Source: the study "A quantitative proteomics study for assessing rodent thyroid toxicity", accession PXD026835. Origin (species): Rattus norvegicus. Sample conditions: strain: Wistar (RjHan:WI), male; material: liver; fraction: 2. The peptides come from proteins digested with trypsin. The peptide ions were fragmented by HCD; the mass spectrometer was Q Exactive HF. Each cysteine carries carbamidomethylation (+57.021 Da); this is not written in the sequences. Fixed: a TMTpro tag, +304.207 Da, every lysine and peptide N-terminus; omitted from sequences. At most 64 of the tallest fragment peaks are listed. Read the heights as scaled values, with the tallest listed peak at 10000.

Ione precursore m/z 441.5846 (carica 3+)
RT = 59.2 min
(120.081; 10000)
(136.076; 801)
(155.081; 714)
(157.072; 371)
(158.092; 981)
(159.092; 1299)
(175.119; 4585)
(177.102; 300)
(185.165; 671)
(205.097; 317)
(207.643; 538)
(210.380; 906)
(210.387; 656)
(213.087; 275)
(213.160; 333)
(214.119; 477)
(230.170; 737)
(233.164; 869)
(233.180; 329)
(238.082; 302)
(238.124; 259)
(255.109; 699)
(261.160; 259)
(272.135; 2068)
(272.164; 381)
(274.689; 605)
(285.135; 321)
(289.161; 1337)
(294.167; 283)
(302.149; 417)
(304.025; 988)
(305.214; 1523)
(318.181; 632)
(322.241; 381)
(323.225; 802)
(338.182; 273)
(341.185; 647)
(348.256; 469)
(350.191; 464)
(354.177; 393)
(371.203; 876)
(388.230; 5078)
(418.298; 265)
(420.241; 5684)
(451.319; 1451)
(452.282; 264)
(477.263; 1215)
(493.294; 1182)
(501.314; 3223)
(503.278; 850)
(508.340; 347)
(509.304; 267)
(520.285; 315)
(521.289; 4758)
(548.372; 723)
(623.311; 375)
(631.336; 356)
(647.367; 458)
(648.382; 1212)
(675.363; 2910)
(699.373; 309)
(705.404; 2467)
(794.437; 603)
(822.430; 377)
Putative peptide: DTPGFIVNR
Est. probability: 0.99
Modifications: only the fixed ones | Formula: C53[13C]7H96N14[15N]2O17 | Monoisotopic mass: 1321.7315 Da | Precursor mass error: +0.4 ppm | Share of listed intensity explained: 74% | Bond coverage: 8 of 8 | Observed mass: 1321.732 Da
Annotated peaks: 120.081: immonium F, 155.081: internal-PG, 158.092: y1-NH3, 175.119: y1, 177.102: internal-GF-CO, 185.165: internal-IV-CO, 205.097: internal-GF, 213.160: internal-IV, 214.119: internal-VN, 233.164: internal-FI-CO, 261.160: internal-FI, 272.135: y2-NH3, 289.161: y2, 302.149: internal-PGF, 305.214: tag ion, 318.181: internal-GFI, 371.203: y3-NH3, 388.230: y3, 420.241: b1, 493.294: a2, 501.314: y4, 503.278: b2-H2O, 521.289: b2, 647.367: a4, 648.382: y5, 675.363: b4, 705.404: y6, 794.437: a5, 822.430: b5